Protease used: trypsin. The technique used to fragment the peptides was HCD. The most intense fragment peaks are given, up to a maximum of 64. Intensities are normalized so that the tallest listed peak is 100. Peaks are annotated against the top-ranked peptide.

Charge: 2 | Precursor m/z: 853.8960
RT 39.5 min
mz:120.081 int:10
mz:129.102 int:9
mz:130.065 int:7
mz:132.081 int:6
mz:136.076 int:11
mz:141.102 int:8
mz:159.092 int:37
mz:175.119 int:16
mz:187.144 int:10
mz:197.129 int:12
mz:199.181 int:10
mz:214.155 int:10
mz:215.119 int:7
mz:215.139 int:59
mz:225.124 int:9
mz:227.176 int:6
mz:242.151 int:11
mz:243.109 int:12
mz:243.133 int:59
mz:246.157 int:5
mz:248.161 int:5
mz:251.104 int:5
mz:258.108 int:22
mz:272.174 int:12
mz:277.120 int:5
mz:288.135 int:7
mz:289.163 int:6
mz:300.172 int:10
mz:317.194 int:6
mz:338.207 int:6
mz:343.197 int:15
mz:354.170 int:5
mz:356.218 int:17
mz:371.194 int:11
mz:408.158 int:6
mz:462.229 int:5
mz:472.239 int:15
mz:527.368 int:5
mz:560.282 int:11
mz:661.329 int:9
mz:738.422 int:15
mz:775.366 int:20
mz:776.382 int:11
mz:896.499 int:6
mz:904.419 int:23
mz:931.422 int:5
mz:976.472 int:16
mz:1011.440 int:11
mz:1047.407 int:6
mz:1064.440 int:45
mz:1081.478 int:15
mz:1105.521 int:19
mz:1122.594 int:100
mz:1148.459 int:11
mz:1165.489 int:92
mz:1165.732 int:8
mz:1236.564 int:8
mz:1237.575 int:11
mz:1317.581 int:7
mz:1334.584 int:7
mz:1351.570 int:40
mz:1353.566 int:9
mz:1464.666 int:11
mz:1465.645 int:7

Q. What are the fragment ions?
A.
175.119 → y_1 +R
246.157 → y_2 +A
317.194 → y_3 +A
560.282 → y_5 +NE
661.329 → y_6 +T
775.366 → y_7 +N
904.419 → y_8 +E
1064.440 → y_9 +C(+57.02)
1165.489 → y_10 +T
1351.570 → y_11 +W
1464.666 → y_12 +L
243.133 → b_2 +EI
356.218 → b_3 +L
300.172 → y_3-NH3
1047.407 → y_9-NH3
1148.459 → y_10-NH3
225.124 → b_2-H2O
338.207 → b_3-H2O
215.139 → a_2
199.181 → internal IL-CO
227.176 → internal IL
288.135 → internal WT
159.092 → imm(W)

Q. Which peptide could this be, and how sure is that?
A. EILWTC(+57.02)ENTNEAAR (very strong)

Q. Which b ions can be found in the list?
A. b2 and b3.

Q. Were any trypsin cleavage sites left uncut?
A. Count: 0.

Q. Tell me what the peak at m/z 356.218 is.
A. The ion at m/z 356.218 is b_3, corresponding to the first 3 residues (EIL), charge 1+.

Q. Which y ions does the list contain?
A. y1, y2, y3, y5, y6, y7, y8, y9, y10, y11 and y12.